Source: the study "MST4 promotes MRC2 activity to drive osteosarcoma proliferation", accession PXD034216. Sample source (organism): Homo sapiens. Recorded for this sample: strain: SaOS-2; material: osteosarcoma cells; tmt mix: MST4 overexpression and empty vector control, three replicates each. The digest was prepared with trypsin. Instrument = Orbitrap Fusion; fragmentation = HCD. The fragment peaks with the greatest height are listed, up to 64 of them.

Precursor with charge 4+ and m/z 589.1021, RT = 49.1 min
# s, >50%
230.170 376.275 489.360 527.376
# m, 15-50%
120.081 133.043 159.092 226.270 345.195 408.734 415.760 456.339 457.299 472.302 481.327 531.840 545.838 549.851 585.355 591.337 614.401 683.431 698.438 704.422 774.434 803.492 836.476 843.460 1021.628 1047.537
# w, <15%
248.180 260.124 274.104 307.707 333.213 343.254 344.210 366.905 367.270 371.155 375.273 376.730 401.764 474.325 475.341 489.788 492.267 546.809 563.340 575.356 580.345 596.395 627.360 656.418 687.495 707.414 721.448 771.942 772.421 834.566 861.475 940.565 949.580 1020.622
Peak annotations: y1 = 376.275 | y2(2+) = 367.270 | y4(2+) = 481.327 | y5(2+) = 549.851 | y5(3+) = 366.905 | y7(2+) = 707.414 | y8(2+) = 771.942 | b1 = 344.210 | b2 = 457.299 | b3 = 585.355 | b4 = 698.438 | b6 = 940.565 | immonium W = 159.092 | whole tag = 230.170
Best match: [TMT6plex]-NIQIIEWEHLDK[TMT6plex]K[TMT6plex]
Confidence in the match: 99%
Alternatives: nothing close
Formula: C100[13C]12H180N23[15N]3O28; Share of listed intensity explained: 31%; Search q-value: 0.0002; Organism: Homo sapiens; Observed mass: 2352.379 Da; Residues whose order the peaks leave open: W7-E8, L10-D11